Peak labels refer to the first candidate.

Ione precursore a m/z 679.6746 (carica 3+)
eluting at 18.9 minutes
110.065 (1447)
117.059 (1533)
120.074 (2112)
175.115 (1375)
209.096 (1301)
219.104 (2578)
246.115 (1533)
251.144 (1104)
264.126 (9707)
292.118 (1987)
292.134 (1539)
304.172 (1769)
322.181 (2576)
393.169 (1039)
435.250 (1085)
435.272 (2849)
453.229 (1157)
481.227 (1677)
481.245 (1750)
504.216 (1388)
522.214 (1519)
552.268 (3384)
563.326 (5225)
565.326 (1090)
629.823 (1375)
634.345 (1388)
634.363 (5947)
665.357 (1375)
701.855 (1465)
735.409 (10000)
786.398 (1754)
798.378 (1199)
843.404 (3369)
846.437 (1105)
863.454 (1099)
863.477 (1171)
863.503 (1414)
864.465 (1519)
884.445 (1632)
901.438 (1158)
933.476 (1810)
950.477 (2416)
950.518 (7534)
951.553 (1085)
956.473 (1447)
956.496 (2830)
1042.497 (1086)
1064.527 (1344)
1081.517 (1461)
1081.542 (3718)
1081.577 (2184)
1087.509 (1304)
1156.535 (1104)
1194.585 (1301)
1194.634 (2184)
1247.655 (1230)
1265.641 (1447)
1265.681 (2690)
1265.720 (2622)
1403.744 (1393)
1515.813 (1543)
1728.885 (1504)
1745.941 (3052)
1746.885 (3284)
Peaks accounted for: 322.181 y(2) +FR | 435.272 y(3) +L | 563.326 y(4) +Q | 634.363 y(5) +A | 735.409 y(6) +T | 863.477 y(7) +Q | 950.518 y(8) +S | 1081.542 y(9) +M | 1194.634 y(10) +L | 1265.681 y(11) +A | 701.855 y(12) 2+ +H | 1515.813 y(13) +I | 292.134 b(2) +[Carbamidomethyl]-SF | 393.169 b(3) +T | 522.214 b(4) +E | 843.404 b(7) +IHA | 956.473 b(8) +L | 1087.509 b(9) +M | 846.437 y(7)-NH3 | 933.476 y(8)-NH3 | 1064.527 y(9)-NH3 | 1247.655 y(11)-H2O | 1728.885 y(15)-NH3 | 864.465 y(15)-H2O 2+ | 504.216 b(4)-H2O | 1156.535 b(10)-H2O
Call: [Carbamidomethyl]-SFTEIHALMSQTAQLFR - low, 40%; [Carbamidomethyl]-SFTEIHALMSQTAQIFR - very low, 35%

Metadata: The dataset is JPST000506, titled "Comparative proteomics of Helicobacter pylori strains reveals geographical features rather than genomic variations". Sample details: organism: Helicobacter pylori. Proteins were digested with trypsin.